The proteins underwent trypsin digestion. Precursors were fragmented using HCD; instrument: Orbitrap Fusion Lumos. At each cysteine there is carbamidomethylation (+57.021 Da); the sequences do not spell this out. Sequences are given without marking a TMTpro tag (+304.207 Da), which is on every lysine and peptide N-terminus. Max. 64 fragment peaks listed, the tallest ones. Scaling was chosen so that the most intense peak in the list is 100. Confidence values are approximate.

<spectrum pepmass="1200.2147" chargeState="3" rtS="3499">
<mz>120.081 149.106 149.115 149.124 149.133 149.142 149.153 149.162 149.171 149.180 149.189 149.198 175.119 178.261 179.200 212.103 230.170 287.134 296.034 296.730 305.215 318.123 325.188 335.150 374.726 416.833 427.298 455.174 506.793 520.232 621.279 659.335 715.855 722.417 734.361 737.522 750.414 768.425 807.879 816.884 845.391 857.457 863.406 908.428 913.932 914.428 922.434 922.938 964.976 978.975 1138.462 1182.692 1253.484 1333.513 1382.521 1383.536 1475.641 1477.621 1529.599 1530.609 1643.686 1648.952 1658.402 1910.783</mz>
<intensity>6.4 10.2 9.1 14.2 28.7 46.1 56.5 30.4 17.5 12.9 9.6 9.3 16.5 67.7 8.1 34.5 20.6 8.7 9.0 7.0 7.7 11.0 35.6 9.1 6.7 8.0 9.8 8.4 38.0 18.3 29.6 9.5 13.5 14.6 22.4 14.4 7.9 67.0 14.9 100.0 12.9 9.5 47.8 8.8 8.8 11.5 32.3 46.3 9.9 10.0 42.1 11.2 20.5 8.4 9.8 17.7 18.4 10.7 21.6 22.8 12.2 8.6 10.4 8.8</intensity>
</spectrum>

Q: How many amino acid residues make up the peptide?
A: Peptide length = 25 residues.

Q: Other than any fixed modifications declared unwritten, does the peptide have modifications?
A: No.

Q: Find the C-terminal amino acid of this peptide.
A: Arginine, written R.

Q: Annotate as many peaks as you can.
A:
120.081: immonium F
175.119: y1
287.134: int. TGQ
305.215: cleaved tag
318.123: y2-NH3
325.188: int. PNL
335.150: y2
506.793: b3++
520.232: y4
621.279: y5
715.855: b7++
734.361: y6
737.522: b1
807.879: b9-H2O++
816.884: b9++
845.391: y7-H2O
863.406: y7
922.434: b11++
922.938: b11++ M+1
978.975: b12++
1138.462: y9
1253.484: y10
1382.521: y11
1529.599: y12
1530.609: y12 M+1

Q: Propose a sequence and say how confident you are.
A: KCDCSGNSDPNLIFEDCDEITGQCR
Match confidence: confident